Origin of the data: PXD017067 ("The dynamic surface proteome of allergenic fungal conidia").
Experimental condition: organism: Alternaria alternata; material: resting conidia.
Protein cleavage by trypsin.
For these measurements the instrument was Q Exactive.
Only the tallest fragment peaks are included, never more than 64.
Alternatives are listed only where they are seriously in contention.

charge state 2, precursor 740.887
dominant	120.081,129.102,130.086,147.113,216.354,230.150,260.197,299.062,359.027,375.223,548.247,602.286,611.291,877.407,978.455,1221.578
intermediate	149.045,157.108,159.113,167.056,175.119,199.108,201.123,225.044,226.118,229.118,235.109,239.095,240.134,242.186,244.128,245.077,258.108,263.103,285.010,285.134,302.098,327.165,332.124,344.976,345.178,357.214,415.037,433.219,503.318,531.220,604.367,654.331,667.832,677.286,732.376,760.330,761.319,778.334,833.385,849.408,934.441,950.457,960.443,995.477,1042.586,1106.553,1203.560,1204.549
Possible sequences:
1. RFEDETVTKDIK, probability 99%
PTMs: none
Chemical formula: C64H105N17O23
Theoretical neutral mass: 1479.7569 Da
Share of listed intensity explained: 71%
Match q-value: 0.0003
Residues whose order the peaks leave open: R1-E3
Matched peaks: 120.081 -> imm(F), 129.102 -> y1-H2O, 130.086 -> y1-NH3, 147.113 -> y1, 201.123 -> int. TV, 229.118 -> int. DI, 230.150 -> int. TK, 242.186 -> y2-H2O, 244.128 -> int. KD, 245.077 -> int. ED, 260.197 -> y2, 327.165 -> int. TKD-H2O, 345.178 -> int. TKD, 357.214 -> y3-H2O, 375.223 -> y3, 433.219 -> b3, 503.318 -> y4, 531.220 -> b4-NH3, 548.247 -> b4, 602.286 -> b10-H2O^2+, 604.367 -> y5, 611.291 -> b10^2+, 667.832 -> b11^2+, 677.286 -> b5, 732.376 -> p-NH3^2+, 760.330 -> b6-H2O, 761.319 -> b6-NH3, 778.334 -> b6, 849.408 -> a7, 877.407 -> b7, 950.457 -> a8, 960.443 -> b8-H2O, 978.455 -> b8, 1106.553 -> b9, 1203.560 -> b10-H2O, 1204.549 -> b10-NH3, 1221.578 -> b10